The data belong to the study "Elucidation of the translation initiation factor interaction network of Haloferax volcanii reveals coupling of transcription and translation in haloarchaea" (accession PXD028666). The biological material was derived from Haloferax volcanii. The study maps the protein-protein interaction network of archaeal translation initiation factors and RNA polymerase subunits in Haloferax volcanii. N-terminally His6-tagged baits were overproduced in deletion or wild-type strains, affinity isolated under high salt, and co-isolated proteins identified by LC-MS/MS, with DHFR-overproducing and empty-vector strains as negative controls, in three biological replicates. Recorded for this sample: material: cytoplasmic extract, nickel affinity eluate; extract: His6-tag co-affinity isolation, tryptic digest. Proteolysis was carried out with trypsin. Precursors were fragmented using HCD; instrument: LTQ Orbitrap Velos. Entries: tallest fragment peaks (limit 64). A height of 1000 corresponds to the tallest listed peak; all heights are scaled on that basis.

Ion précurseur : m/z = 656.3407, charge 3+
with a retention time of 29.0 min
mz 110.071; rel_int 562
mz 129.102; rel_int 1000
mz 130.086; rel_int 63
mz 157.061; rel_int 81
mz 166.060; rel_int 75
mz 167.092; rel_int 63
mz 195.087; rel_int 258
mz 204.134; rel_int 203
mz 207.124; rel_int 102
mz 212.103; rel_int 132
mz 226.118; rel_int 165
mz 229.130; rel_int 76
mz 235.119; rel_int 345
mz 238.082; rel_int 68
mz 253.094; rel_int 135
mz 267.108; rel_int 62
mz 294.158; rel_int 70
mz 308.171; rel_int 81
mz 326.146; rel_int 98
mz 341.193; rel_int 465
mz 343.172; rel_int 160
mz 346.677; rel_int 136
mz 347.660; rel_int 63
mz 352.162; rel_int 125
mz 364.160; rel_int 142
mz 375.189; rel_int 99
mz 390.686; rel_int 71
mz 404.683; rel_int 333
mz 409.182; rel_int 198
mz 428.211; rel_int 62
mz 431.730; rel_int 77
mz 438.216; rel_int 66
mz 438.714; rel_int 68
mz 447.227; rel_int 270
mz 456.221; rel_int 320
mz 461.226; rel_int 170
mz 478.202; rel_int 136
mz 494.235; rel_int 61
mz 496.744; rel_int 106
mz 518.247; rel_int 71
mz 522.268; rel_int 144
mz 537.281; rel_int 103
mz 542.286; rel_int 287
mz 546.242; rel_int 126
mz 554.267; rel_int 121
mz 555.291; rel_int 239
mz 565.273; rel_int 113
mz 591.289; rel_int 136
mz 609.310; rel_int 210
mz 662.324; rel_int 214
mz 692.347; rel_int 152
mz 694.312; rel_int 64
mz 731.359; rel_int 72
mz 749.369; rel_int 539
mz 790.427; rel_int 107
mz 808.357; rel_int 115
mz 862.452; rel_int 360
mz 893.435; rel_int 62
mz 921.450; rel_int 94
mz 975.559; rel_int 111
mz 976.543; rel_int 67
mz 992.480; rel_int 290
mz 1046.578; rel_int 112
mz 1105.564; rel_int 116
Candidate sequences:
1. SDKPHQ[Deamidated]NLAIIGHVDHGK (prob. 0.95)
PTMs: deamidation on Q6
Molecular formula: C85H135N27O27
Intensity explained: 76%
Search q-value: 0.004
Neutral mass: 1966.000 Da
Order taken from the database: S1-P4, G17-K18
Ions assigned: 204.13 is y2 | 341.19 is y3 | 456.22 is y4 | 555.29 is y5 | 692.35 is y6 | 346.68 is y6++ | 749.37 is y7 | 375.19 is y7++ | 862.45 is y8 | 431.73 is y8++ | 1046.58 is y10 | 428.21 is b4 | 565.27 is b5 | 694.31 is b6 | 347.66 is b6++ | 808.36 is b7 | 404.68 is b7++ | 921.45 is b8 | 461.23 is b8++ | 992.48 is b9 | 496.74 is b9++ | 1105.56 is b10 | 129.10 is y1-H2O | 130.09 is y1-NH3 | 537.28 is y5-H2O | 731.36 is y7-H2O | 167.09 is GH-CO internal | 195.09 is GH internal | 207.12 is PH-CO internal | 235.12 is PH internal | 253.09 is DH internal | 267.11 is HQ[Deamidated] internal | 294.16 is GHV internal | 308.17 is IGH internal | 352.16 is HVD internal | 364.16 is PHQ[Deamidated] internal | 409.18 is GHVD internal | 478.20 is PHQ[Deamidated]N internal | 494.24 is HQ[Deamidated]NL internal | 591.29 is PHQ[Deamidated]NL internal | 662.32 is PHQ[Deamidated]NLA internal | 110.07 is immonium H